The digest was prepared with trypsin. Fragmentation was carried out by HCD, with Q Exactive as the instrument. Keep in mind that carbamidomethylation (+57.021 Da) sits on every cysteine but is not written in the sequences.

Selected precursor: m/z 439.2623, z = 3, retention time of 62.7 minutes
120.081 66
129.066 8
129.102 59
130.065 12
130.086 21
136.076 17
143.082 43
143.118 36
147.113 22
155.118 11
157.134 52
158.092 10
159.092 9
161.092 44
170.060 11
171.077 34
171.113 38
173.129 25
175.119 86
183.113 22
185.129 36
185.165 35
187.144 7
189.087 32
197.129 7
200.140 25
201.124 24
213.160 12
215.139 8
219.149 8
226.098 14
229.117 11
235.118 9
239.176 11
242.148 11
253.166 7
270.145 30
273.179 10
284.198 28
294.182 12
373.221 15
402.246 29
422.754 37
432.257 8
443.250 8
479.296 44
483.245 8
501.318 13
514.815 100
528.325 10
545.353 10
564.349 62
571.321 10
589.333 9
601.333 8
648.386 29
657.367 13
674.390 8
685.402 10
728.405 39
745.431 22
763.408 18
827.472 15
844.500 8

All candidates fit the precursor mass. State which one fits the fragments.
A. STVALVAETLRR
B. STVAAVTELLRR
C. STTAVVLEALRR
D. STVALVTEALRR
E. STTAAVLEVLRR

A

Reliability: high, 99%
Labelled peaks: 143.118 is internal-VA-CO, 157.134 is internal-AL-CO, 158.092 is y(1)-NH3, 161.092 is a(2), 171.077 is b(2)-H2O, 171.113 is internal-VA, 173.129 is internal-TV-CO, 175.119 is y(1), 183.113 is internal-TV-H2O, 185.129 is internal-AL, 185.165 is internal-LV-CO, 187.144 is internal-TL-CO, 189.087 is b(2), 197.129 is internal-TL-H2O, 201.124 is internal-TV, 213.160 is internal-LV, 215.139 is internal-TL, 270.145 is b(3)-H2O, 273.179 is y(4)++, 284.198 is internal-VAL, 373.221 is y(6)++, 422.754 is y(7)++, 479.296 is y(8)++, 514.815 is y(9)++, 528.325 is y(4)-NH3, 545.353 is y(4), 564.349 is y(10)++, 657.367 is y(5)-NH3, 674.390 is y(5), 728.405 is y(6)-NH3, 745.431 is y(6), 827.472 is y(7)-NH3, 844.500 is y(7)